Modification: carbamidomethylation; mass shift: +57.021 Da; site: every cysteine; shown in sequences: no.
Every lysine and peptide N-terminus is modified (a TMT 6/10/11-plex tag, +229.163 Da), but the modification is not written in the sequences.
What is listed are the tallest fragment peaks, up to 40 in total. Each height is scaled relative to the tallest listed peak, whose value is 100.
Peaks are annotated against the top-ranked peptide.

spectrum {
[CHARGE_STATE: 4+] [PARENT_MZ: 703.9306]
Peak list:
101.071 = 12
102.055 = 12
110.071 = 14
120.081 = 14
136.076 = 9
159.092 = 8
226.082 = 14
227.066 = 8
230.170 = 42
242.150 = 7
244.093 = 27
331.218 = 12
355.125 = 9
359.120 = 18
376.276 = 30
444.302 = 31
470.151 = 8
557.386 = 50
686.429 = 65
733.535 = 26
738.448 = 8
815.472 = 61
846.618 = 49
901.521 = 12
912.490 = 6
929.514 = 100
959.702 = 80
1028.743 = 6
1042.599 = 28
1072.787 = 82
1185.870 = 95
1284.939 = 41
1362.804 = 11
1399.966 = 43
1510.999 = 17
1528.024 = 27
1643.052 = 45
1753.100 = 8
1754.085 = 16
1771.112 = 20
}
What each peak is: 376.276 [y_1 +K] | 733.535 [y_2 +K] | 846.618 [y_3 +I] | 959.702 [y_4 +L] | 1072.787 [y_5 +L] | 1185.870 [y_6 +L] | 1284.939 [y_7 +V] | 1399.966 [y_8 +D] | 1528.024 [y_9 +Q] | 1643.052 [y_10 +D] | 1771.112 [y_11 +Q] | 331.218 [b_1 +T] | 444.302 [b_2 +I] | 557.386 [b_3 +L] | 686.429 [b_4 +E] | 815.472 [b_5 +E] | 929.514 [b_6 +N] | 1042.599 [b_7 +I] | 1510.999 [y_9-NH3] | 1753.100 [y_11-H2O] | 1754.085 [y_11-NH3] | 912.490 [b_6-NH3] | 901.521 [a_6] | 226.082 [internal EN-H2O] | 242.150 [internal IQ] | 244.093 [internal EN] | 359.120 [internal DQD] | 101.071 [Q immonium] | 102.055 [E immonium] | 230.170 [tag ion]
Assignment: TILEENIQDQDVLLLIKK
Probability correct: 99%
Molecular formula: C119[13C]12H225N26[15N]3O37
Monoisotopic mass: 2811.6930 Da
Mass error: +0.1 ppm
Bonds covered: 17 of 17
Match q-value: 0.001
Residues whose order the peaks leave open: none

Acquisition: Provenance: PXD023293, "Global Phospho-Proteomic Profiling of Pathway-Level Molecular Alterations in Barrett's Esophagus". Organism of origin: Homo sapiens. Recorded for this sample: material: esophageal biopsy; multiplexed: Barrett's esophagus, paired adjacent normal and non-Barrett's control biopsies. The digesting enzyme was trypsin. Data acquired on Q Exactive HF-X. These are deconvoluted peaks, so an ion of higher charge, the precursor included, can appear at its 1+ m/z.